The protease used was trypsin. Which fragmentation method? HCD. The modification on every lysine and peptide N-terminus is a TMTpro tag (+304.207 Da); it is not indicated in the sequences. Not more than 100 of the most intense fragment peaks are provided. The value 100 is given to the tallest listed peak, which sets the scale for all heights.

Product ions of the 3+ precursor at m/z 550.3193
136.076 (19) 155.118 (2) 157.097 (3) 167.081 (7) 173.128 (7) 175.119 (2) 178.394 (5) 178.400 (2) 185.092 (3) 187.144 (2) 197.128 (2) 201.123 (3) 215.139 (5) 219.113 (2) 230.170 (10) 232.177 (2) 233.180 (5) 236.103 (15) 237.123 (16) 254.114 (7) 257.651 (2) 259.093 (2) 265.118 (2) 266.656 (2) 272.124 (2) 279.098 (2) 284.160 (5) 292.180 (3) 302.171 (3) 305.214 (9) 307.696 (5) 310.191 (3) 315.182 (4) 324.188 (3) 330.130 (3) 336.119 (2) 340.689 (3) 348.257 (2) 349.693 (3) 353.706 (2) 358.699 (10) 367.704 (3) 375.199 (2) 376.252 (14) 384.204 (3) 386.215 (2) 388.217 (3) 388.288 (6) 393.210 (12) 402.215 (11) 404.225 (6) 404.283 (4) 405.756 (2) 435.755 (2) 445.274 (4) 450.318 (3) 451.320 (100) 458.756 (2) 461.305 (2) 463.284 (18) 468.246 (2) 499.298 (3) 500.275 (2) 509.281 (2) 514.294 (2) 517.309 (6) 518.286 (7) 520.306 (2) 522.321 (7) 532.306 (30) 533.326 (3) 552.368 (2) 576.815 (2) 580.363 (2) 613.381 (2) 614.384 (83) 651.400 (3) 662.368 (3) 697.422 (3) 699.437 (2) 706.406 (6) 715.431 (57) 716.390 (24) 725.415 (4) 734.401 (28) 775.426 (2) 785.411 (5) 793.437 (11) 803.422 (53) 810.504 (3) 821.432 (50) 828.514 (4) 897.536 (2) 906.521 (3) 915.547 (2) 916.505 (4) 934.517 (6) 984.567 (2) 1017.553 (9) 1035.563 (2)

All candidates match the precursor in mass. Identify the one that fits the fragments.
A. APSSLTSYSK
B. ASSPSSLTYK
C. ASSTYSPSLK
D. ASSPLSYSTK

The peptide is ASSPSSLTYK (B). b and y ions that find a matching peak: 2 for A, 12 for B, 3 for C and 4 for D.

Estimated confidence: 99%
Peak assignments: 136.076 immonium Y; 157.097 int(SP-CO); 167.081 int(SP-H2O); 173.128 int(SL-CO); 185.092 int(SP); 187.144 int(LT-CO); 197.128 int(LT-H2O); 201.123 int(SL); 215.139 int(LT); 237.123 int(TY-CO); 254.114 int(SSP-H2O); 265.118 int(TY); 272.124 int(SSP); 284.160 int(SLT-H2O); 302.171 int(SLT); 305.214 cleaved tag; 307.696 y2 2+; 348.257 a1; 376.252 b1; 405.756 y4-H2O 2+; 445.274 b2-H2O; 451.320 y1; 463.284 b2; 522.321 a3; 532.306 b3-H2O; 614.384 y2; 697.422 y3-H2O; 706.406 a5; 715.431 y3; 716.390 b5-H2O; 734.401 b5; 793.437 a6; 803.422 b6-H2O; 810.504 y4-H2O; 821.432 b6; 828.514 y4; 897.536 y5-H2O; 906.521 a7; 915.547 y5; 916.505 b7-H2O; 934.517 b7; 984.567 y6-H2O; 1017.553 b8-H2O; 1035.563 b8